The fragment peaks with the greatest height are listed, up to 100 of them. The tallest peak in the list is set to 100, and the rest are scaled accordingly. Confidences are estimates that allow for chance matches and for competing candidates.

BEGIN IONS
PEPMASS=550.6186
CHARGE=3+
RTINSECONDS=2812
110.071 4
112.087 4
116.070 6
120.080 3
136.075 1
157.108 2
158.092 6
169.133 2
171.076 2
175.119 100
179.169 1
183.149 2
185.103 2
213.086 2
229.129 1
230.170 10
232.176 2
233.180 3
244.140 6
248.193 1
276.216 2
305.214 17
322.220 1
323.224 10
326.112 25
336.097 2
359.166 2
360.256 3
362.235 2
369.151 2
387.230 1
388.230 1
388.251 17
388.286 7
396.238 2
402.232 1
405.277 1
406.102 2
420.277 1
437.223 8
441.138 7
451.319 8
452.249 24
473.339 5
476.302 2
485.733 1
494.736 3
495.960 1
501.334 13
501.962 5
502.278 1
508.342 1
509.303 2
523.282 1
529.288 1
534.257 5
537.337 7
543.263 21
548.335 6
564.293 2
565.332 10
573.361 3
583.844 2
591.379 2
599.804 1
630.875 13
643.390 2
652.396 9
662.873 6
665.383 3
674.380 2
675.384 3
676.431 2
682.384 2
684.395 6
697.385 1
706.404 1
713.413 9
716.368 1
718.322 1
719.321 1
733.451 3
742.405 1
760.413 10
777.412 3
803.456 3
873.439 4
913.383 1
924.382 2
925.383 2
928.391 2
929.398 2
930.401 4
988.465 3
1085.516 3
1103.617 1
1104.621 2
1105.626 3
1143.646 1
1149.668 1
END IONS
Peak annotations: 112.087 imm R-NH3; 157.108 y_1-H2O; 158.092 y_1-NH3; 175.119 y_1; 213.086 PD internal; 305.214 intact tag; 326.112 y_2; 437.223 y_4(2+); 441.138 y_3; 452.249 b_1; 485.733 y_5-H2O(2+); 494.736 y_5(2+); 501.334 b_2-CH4SO; 529.288 precursor-CH4SO(3+); 534.257 y_6-H2O(2+); 537.337 a_2; 543.263 y_6(2+); 548.335 DK[TMTpro] internal; 565.332 b_2; 599.804 y_7(2+); 662.873 b_6(2+); 713.413 b_4-CH4SO; 760.413 PDK[TMTpro]D internal; 777.412 b_4; 873.439 y_4; 988.465 y_5; 1085.516 y_6
Possible sequences:
1) [TMTpro]-M[Oxidation]LPDK[TMTpro]DC[Trioxidation]R (confidence 90%)
PTMs: a TMTpro tag on the N-terminus, oxidation on M1, a TMTpro tag on K5 and trioxidation on C7 | Elemental formula: C55[13C]14H118N14[15N]4O23S2 | Theoretical neutral mass: 1648.8410 Da | Explained intensity: 58% | Backbone bonds with an ion: 7 of 7 | Species: Homo sapiens | Residues whose order the peaks leave open: none

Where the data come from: The sample material stems from Homo sapiens. Digestion enzyme: trypsin. The measurements used Orbitrap Exploris 480 as the mass spectrometer and HCD for fragmentation.